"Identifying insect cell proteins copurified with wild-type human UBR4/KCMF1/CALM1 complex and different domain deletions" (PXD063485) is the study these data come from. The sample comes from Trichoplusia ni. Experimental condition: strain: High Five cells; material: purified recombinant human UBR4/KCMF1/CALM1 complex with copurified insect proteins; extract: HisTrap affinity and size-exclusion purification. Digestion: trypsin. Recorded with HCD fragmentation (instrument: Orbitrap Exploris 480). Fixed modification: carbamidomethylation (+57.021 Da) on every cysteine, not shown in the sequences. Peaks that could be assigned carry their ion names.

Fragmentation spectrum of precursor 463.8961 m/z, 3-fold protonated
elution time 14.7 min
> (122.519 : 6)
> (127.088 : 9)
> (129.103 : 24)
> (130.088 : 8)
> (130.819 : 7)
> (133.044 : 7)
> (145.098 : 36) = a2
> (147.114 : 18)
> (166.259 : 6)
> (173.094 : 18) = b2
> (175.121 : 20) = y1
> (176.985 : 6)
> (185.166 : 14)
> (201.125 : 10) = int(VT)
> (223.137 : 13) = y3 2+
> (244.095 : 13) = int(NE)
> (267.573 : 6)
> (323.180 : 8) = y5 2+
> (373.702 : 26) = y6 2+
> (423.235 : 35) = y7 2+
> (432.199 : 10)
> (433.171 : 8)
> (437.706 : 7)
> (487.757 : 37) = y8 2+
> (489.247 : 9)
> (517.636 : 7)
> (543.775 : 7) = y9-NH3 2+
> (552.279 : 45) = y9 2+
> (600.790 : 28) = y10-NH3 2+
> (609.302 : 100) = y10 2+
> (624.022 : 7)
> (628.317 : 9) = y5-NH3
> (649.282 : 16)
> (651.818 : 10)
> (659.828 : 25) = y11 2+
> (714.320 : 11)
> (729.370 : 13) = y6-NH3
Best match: ATNEEVTAENRR - firm, 99%
Modifications: none
Precursor error: +1.5 ppm
Explained intensity: 69%
Backbone bonds with an ion: 9 of 11
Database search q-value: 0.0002
Source protein: E3 ubiquitin protein ligase (LOC113491748, A0A7E5V8V6)
Protein's organism: Trichoplusia ni
Measured neutral mass: 1388.666 Da